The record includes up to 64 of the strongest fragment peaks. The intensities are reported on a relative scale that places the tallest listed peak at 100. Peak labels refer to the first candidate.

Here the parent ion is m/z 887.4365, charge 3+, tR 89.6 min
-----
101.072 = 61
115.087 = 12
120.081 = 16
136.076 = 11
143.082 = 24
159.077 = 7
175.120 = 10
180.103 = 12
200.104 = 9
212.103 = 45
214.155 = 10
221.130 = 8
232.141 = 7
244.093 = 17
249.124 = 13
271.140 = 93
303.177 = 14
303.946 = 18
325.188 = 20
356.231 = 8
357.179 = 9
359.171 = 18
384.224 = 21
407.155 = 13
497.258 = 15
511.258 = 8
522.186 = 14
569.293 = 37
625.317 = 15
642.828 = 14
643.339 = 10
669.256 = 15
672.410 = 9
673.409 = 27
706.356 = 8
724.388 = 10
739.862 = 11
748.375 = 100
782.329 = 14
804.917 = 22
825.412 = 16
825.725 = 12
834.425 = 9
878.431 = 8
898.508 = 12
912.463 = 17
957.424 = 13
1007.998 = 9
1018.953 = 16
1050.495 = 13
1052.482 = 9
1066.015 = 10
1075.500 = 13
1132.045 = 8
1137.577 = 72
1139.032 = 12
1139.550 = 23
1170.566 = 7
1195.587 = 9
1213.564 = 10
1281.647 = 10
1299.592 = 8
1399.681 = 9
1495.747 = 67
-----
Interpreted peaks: y1 at 175.120 | y2 at 232.141 | y3 at 303.177 | y5 at 497.258 | y6 at 625.317 | y7 at 724.388 | y9 at 912.463 | y11 at 1137.577 | y11(2+) at 569.293 | y12(2+) at 642.828 | y14 at 1495.747 | y14(2+) at 748.375 | y15(2+) at 804.917 | y18(2+) at 1007.998 | y20(2+) at 1139.032 | y21(2+) at 1195.587 | b2 at 143.082 | b3 at 271.140 | b4 at 384.224 | b9 at 1052.482 | y14-NH3(2+) at 739.862 | b21-H2O(2+) at 1170.566 | a2 at 115.087 | a4 at 356.231 | AQ internal at 200.104 | PN internal at 212.103 | NE internal at 244.093 | IPN internal at 325.188 | NEI internal at 357.179 | PNF internal at 359.171 | YNE internal at 407.155 | DYNE internal at 522.186 | immonium Q at 101.072 | immonium F at 120.081 | immonium Y at 136.076
Peptide matches: {"AAQIFDYNEIPNFPQSTVQGHAGR": "very high, 99%"}
Formula: C118H174N34O37
Error: +3.7 ppm
Explained intensity: 71%
Cleavages seen: 15 of 23
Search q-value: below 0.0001
Source protein: Purine nucleoside phosphorylase (Pnp2, Q9D8C9)
Position in protein: 59-82
Precursor neutral mass: 2659.288 Da
Order not fixed by the main ion series: F5-D6, Y7-E9, P11-N12, P14-Q15, S16-T17, G20-H21

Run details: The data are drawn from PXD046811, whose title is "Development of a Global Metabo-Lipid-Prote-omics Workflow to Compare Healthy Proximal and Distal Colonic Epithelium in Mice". Derived from Mus musculus. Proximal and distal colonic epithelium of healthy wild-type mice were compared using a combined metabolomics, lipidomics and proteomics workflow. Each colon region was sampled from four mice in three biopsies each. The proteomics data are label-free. Sample details: genotype: wild type; health: healthy. Digest: trypsin. The peptide ions were fragmented by HCD; the mass spectrometer was Q Exactive HF-X.